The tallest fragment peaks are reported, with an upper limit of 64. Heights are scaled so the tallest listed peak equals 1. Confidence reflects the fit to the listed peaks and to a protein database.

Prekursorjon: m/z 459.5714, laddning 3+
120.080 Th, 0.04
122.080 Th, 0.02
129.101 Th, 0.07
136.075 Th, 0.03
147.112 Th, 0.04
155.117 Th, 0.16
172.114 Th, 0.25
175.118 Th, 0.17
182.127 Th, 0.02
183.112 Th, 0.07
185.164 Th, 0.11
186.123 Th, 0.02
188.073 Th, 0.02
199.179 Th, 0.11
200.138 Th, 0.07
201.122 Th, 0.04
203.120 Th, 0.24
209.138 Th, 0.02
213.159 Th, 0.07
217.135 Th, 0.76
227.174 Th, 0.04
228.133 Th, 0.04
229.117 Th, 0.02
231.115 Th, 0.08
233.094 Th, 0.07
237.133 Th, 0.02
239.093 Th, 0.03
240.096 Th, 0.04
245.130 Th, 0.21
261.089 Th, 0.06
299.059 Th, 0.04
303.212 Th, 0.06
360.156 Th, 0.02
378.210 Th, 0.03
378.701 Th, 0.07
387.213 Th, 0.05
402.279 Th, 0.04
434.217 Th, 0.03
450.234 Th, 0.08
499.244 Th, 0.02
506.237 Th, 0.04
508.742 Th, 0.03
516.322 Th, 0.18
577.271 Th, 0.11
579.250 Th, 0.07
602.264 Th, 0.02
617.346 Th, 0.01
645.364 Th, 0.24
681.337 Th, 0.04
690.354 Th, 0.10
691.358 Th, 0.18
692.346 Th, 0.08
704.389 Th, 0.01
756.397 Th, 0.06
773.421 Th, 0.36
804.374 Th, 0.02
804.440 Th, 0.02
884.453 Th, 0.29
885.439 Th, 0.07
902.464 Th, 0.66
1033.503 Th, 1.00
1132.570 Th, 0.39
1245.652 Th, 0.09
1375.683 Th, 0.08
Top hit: MLVMEQENVKR - 99%
Molecular formula: C57H101N17O18S2; Explained intensity: 72%; Termini: one end was not made by the enzyme; Stretches of unproven order: none
Ions assigned: 175.118 y1; 185.164 internal LV-CO; 203.120 internal VM-CO; 213.159 internal LV; 217.135 a2; 231.115 internal VM; 233.094 internal ME-CO; 245.130 b2; 261.089 internal ME; 303.212 y2; 360.156 internal VME; 378.210 y6-H2O++; 378.701 y6-NH3++; 387.213 y6++; 402.279 y3; 508.742 y8-NH3++; 516.322 y4; 645.364 y5; 756.397 y6-NH3; 773.421 y6; 884.453 y7-H2O; 885.439 y7-NH3; 902.464 y7; 1033.503 y8; 1132.570 y9; 1245.652 y10

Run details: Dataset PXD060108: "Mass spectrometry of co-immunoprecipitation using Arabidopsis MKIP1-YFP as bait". Sample organism: Arabidopsis thaliana. The proteins had been digested by trypsin. Data were collected on Q Exactive. The software merged each recognised isotope cluster into one peak at charge 1.